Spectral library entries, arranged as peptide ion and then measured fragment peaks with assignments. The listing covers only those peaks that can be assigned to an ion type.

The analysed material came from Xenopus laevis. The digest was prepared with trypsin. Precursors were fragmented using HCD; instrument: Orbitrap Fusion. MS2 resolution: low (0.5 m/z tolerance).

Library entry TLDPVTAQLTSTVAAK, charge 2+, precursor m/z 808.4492
(129.1,61) <y1-18>
(187.1,67) <a2>
(197.2,32) <b2-18>
(201.1,17) <y2-17>
(215.1,29) <b2>
(289.2,17) <y3>
(312.2,16) <b3-18>
(330.1,34) <b3>
(388.3,17) <y4>
(427.1,17) <b4>
(644.0,82) <y13^2>
(677.4,42) <y7>
(678.4,15) <y7+i>
(790.4,28) <y8>
(799.7,15) <prec-18^2>
(918.5,31) <y9>
(989.6,41) <y10>
(990.6,19) <y10+i>
(1090.6,100) <y11>
(1091.6,37) <y11+i>
(1189.6,10) <y12>
(1286.7,28) <y13>
(1287.8,16) <y13+i>
P(correct): 0.99